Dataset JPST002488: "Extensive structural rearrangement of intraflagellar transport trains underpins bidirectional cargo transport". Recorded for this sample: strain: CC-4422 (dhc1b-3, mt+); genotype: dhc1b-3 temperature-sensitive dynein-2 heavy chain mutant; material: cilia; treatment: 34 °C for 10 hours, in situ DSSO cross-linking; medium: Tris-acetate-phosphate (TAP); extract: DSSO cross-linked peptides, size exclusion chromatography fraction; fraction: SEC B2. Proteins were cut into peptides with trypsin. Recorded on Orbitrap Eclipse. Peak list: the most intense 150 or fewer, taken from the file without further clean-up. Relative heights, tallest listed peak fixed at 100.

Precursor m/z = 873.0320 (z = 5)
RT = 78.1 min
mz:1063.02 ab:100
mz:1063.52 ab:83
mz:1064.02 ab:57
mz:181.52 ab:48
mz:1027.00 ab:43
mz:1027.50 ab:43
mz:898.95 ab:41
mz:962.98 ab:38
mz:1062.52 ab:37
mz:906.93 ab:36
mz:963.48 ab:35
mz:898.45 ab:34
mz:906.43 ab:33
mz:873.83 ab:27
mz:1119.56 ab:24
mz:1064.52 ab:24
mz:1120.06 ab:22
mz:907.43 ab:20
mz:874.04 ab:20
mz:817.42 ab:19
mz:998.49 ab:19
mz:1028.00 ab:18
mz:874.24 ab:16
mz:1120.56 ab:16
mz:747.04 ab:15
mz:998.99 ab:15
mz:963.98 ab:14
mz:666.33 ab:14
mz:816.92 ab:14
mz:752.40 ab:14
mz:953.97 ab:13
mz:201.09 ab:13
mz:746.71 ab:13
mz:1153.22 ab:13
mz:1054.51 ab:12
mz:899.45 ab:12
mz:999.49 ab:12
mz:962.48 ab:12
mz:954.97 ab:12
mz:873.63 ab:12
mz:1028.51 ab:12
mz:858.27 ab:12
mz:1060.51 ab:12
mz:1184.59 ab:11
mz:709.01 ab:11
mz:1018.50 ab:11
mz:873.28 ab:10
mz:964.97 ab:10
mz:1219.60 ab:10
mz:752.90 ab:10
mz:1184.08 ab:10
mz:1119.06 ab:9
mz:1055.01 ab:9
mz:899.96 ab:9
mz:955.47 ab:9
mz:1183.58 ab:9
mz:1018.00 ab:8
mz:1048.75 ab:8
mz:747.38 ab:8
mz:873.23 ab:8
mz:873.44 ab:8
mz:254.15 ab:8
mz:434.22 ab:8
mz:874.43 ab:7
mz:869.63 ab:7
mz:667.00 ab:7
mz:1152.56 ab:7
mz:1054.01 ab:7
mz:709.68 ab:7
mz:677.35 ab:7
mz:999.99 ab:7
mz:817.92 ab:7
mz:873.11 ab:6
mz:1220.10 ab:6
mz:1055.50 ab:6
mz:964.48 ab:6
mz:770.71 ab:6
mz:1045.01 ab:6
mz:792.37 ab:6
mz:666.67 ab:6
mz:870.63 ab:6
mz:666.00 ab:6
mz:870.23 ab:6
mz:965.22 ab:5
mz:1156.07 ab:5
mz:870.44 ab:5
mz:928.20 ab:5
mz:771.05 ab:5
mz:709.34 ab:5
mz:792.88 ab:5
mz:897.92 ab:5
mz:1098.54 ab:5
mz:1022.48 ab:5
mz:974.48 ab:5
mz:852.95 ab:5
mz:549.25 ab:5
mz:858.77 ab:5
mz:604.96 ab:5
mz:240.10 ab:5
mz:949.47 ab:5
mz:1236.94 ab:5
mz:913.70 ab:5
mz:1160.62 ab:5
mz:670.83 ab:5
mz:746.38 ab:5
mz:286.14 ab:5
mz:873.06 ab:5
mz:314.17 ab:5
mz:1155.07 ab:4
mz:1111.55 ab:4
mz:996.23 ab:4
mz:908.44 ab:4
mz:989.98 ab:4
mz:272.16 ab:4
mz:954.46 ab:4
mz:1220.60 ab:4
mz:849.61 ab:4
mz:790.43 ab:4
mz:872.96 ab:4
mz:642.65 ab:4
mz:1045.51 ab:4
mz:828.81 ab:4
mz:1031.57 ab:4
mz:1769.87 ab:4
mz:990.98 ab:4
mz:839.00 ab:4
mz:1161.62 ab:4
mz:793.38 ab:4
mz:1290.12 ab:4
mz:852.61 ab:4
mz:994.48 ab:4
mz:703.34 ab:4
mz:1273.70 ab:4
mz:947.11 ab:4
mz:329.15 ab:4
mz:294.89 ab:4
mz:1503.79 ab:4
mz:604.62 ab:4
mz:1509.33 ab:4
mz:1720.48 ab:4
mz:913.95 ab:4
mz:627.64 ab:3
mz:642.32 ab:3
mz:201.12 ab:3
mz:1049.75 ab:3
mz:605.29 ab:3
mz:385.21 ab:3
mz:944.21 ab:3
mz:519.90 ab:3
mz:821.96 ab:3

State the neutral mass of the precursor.
From (m/z − 1.00728) × 5 we get 4360.124 Da.

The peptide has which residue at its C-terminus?
Lysine, K.

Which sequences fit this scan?
VIYHLNNKNEDNELDLAELAEQYETEIEQILKDTADK (prob. 0.99)

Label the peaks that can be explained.
434.22	y4+
549.25	y5+
677.35	y6+
790.43	y7+
1031.57	y9+
1160.62	y10+
1273.70	y11+
1503.79	y13+
752.40	y13++
816.92	y14++
898.45	y15++
962.48	y16++
1027.00	y17++
1062.52	y18++
1119.06	y19++
746.38	y19+++
1183.58	y20++
670.83	b11++
792.37	b13++
906.43	b15++
604.62	b15+++
962.98	b16++
642.32	b16+++
998.49	b17++
666.00	b17+++
1063.02	b18++
709.01	b18+++
1119.56	b19++
746.71	b19+++
1155.07	b20++
1219.60	b21++
1018.00	y17-H2O++
897.92	b15-NH3++
953.97	b16-H2O++
989.98	b17-NH3++
1054.01	b18-H2O++
1054.51	b18-NH3++
869.63	precursor-NH3^5
201.09	int AE
314.17	int LAE
329.15	int AEQ
385.21	int AELA
604.96	b15+++ M+1
605.29	b15+++ M+2
642.65	b16+++ M+1
709.34	b18+++ M+1
709.68	b18+++ M+2
747.04	b19+++ M+1
747.38	b19+++ M+2
752.90	y13++ M+1
792.88	b13++ M+1
793.38	b13++ M+2
817.42	y14++ M+1
817.92	y14++ M+2
898.95	y15++ M+1
899.45	y15++ M+2
899.96	y15++ M+3
906.93	b15++ M+1
907.43	b15++ M+2
954.46	b16-H2O++ M+1
963.48	b16++ M+1
963.98	b16++ M+2
964.48	b16++ M+3
998.99	b17++ M+1
999.49	b17++ M+2
999.99	b17++ M+3
1018.50	y17-H2O++ M+1
1027.50	y17++ M+1
1028.00	y17++ M+2
1028.51	y17++ M+3
1055.01	b18-NH3++ M+1
1055.50	b18-NH3++ M+2
1063.52	b18++ M+1
1064.02	b18++ M+2
1064.52	b18++ M+3
1120.06	b19++ M+1
1120.56	b19++ M+2
1161.62	y10+ M+1
1184.08	y20++ M+1
1184.59	y20++ M+2
1220.10	b21++ M+1
1220.60	b21++ M+2

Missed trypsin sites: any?
After K8 and K32; 2 in total.

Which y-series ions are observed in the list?
y4, y5, y6, y7, y9, y10, y11, y13, y14, y15, y16, y17, y18, y19 and y20.

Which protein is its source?
Protein FAM184A/B N-terminal domain-containing protein (CHLRE_12g502700v5, A0A2K3D349), residues 26 to 62.

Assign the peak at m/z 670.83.
The peak at m/z 670.83 belongs to b11++, i.e. the first 11 residues (VIYHLNNKNED), charge 2+.